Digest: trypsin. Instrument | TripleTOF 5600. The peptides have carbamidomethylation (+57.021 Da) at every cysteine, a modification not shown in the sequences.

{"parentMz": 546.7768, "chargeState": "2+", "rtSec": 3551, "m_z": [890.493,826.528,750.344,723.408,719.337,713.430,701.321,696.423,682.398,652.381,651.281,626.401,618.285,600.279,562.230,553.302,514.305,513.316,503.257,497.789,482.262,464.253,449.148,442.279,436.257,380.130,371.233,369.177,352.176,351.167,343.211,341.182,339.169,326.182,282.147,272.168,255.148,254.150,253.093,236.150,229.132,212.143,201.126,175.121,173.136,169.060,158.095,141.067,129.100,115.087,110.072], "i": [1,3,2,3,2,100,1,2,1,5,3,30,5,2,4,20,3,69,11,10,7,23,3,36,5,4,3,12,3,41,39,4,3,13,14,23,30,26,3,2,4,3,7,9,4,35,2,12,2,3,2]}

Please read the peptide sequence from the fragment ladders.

The precursor ion (m/z 546.7768, charge 2+) has a neutral mass of 1091.539 Da.

The y-ion series, read from the C-terminus, with a start of 19.018 (water plus a proton):
y1 175.121: +156.103 = R
y2 272.168: +97.047 = P
y3 343.211: +71.043 = A
y4 442.279: +99.068 = V
y5 513.316: +71.037 = A
y6 626.401: +113.085 = L/I
y7 713.430: +87.029 = S
y8 826.528: +113.098 = L/I
Delta (MH+ - last y): 266.02 = a gap, left open

Reading from the N-terminal end, the b series starts at a proton (1.007):
b ion 651.281: +650.274 = a gap, left open
b ion 750.344: +99.063 = V
MH+ minus water minus the last b ion: 324.19 = a gap, left open

Putting the steps together: {266.02}LSLAVAPR. This is not a full sequence. Read L as L or I.

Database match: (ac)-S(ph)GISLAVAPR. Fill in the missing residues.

Gap 266.02 -> (ac)-S(ph)G (266.030)
Peptide mass: 1091.538 Da (calculated).

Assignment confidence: 99%
Interpreted peaks:
713.430  y7
513.316  y5
343.211  y3
442.279  y4
169.060  b2-H3PO4
255.148  y2-NH3
626.401  y6
272.168  y2
553.302  b6-H3PO4
282.147  b3-H3PO4
326.182  y3-NH3
369.177  b4-H3PO4
497.789  prec-H3PO4^2+
175.121  y1
201.126  internal-IS
482.262  b5-H3PO4
562.230  b5-H2O
826.528  y8
449.148  b4-H2O
723.408  b8-H3PO4
651.281  b6
371.233  internal-GISL
158.095  y1-NH3
750.344  b7